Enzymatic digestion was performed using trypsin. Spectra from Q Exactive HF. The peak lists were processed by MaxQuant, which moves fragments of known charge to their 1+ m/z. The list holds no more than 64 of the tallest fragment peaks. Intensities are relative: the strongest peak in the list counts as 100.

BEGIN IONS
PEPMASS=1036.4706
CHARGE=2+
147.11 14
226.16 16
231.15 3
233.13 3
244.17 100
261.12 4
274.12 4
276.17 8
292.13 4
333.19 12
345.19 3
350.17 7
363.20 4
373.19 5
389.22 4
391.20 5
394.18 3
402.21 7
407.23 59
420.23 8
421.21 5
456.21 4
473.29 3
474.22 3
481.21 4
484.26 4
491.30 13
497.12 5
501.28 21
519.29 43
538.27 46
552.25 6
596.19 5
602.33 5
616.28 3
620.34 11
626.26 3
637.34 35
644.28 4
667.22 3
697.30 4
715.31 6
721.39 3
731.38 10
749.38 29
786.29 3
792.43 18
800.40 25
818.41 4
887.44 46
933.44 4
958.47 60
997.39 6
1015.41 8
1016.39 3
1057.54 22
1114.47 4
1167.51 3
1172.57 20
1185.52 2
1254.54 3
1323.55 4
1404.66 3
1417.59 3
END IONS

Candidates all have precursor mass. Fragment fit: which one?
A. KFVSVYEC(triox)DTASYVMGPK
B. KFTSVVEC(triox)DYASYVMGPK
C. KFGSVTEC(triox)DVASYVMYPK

Answer: C
b and y ions matched in the spectrum: 3 for A, 3 for B and 19 for C.

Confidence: very likely, 90%
Matched peaks: y1+ = 147.11, y2-H2O+ = 226.16, int(YP-CO) = 233.13, y2+ = 244.17, int(YP) = 261.12, int(FGS-H2O) = 274.12, b2+ = 276.17, int(FGS) = 292.13, b3+ = 333.19, int(SYV) = 350.17, y3-H2O+ = 389.22, int(FGSV) = 391.20, int(YVM) = 394.18, b4-H2O+ = 402.21, y3+ = 407.23, b4+ = 420.23, int(VASY) = 421.21, int(SYVM) = 481.21, a5+ = 491.30, int(TEC(triox)D) = 497.12, b5-H2O+ = 501.28, b5+ = 519.29, y4+ = 538.27, b6-H2O+ = 602.33, b6+ = 620.34, y5+ = 637.34, a7+ = 721.39, b7-H2O+ = 731.38, b7+ = 749.38, y6+ = 800.40, y7+ = 887.44, y8+ = 958.47, b9-H2O+ = 997.39, b9+ = 1015.41, y9+ = 1057.54, b10+ = 1114.47, b11-H2O+ = 1167.51, y10+ = 1172.57, b11+ = 1185.52, b12-H2O+ = 1254.54, b13-H2O+ = 1417.59